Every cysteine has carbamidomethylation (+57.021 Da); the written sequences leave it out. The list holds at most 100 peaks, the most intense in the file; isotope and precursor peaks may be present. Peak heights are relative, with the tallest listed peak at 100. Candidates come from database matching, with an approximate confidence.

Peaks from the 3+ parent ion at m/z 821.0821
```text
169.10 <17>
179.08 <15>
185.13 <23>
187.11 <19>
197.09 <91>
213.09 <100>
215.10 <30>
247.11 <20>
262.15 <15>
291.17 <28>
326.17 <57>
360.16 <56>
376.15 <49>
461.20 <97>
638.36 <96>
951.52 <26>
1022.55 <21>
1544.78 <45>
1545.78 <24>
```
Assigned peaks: y(3) +SGK at 291.17, y(6) +PHI at 638.36, y(9) +ALE at 951.52, y(10) +A at 1022.55, y(14) at 1544.78, b(2) +(ac)-AT at 215.10, y(5)-H2O++ at 262.15, b(2)-H2O at 197.09, b(3)-H2O at 360.16, b(4)-H2O at 461.20, a(2) at 187.11, int AL at 185.13, int PD at 213.09, int LPD at 326.17, int PYD at 376.15, y(14) M+1 at 1545.78
ID: (ac)-ATYTLPDLPYDFAALEPHISGK, probability 0.90
Mods: acetylation on the N-terminus
Elemental formula: C115H169N25O35
Share of listed intensity explained: 94%
Bond coverage: 6 of 21
Protein match: Superoxide dismutase (NMQ05_07460, A0ACD4B9N3)
Protein positions: 2-23
Order taken from the database: A1-T2, Y3-L8, P9-F12, A14-E16, P17-I19, S20-K22

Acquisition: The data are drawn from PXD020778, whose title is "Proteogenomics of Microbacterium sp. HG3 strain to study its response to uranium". Source species: Microbacterium sp. Conditions of this sample: strain: HG3. Cleaved with trypsin. The instrument in this experiment was Q Exactive HF.